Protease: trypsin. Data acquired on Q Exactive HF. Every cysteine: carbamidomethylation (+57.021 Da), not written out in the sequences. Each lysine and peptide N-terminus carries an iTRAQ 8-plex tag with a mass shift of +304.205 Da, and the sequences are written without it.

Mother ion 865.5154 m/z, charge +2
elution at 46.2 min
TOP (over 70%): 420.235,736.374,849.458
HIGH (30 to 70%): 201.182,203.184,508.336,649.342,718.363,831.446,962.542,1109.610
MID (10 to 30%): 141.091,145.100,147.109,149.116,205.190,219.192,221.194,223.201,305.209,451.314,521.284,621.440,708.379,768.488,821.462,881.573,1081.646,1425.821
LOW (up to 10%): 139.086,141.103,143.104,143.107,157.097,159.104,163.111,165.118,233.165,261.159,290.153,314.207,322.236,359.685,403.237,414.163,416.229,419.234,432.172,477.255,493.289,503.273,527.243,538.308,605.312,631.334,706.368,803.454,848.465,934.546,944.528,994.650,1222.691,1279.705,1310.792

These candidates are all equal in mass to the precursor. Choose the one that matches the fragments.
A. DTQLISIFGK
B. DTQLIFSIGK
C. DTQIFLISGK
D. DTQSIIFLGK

The answer is D, DTQSIIFLGK.

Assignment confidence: 99%
Peak identities: internal-IF-CO = 233.17; internal-IF = 261.16; tag ion = 305.21; internal-SII = 314.21; b1 = 420.24; y1 = 451.31; a2 = 493.29; b2-H2O = 503.27; y2 = 508.34; b2 = 521.28; b3-H2O = 631.33; b3 = 649.34; a4 = 708.38; b4-H2O = 718.36; b4 = 736.37; y4 = 768.49; a5 = 821.46; b5-H2O = 831.45; b5 = 849.46; y5 = 881.57; a6 = 934.55; b6-H2O = 944.53; b6 = 962.54; y6 = 994.65; b7 = 1109.61; b8 = 1222.69; b9 = 1279.71; y9 = 1310.79